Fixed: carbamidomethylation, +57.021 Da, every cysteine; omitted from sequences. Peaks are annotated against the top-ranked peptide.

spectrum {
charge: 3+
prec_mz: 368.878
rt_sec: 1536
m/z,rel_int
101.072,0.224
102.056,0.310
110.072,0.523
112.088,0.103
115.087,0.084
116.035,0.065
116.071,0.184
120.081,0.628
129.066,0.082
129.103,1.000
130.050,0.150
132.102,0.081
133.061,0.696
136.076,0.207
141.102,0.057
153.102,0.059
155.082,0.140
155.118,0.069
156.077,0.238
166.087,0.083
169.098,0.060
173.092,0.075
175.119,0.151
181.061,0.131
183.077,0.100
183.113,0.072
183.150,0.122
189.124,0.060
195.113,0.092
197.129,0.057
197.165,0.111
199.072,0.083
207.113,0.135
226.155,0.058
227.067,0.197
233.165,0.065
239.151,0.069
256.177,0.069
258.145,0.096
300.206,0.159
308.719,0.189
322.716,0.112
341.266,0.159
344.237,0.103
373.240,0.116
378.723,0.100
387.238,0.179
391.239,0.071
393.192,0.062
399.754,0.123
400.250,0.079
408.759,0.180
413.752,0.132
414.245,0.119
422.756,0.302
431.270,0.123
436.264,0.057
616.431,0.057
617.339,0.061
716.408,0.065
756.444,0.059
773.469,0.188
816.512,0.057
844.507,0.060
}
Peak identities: 101.072 = immonium Q, 102.056 = immonium E, 112.088 = immonium R-NH3, 116.035 = y1-NH3, 120.081 = immonium F, 133.061 = y1, 322.716 = b5^2+, 378.723 = b6-NH3^2+, 387.238 = b6^2+, 413.752 = b7-H2O^2+, 414.245 = b7-NH3^2+, 422.756 = b7^2+, 756.444 = b6-NH3, 773.469 = b6, 816.512 = a7, 844.507 = b7
Sequence: KVRFLEAQN
Chance of being right: 0.99
Mods: none
Calculated monoisotopic mass: 1103.6087 Da
Explained intensity: 34%
Backbone bonds with an ion: 4 of 8
Order not fixed by the main ion series: K1-L5

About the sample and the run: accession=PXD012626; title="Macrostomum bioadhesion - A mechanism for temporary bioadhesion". Sample source (organism): Macrostomum lignano. Digested with Lys-N. The spectra come from Q Exactive, and fragmentation was by HCD.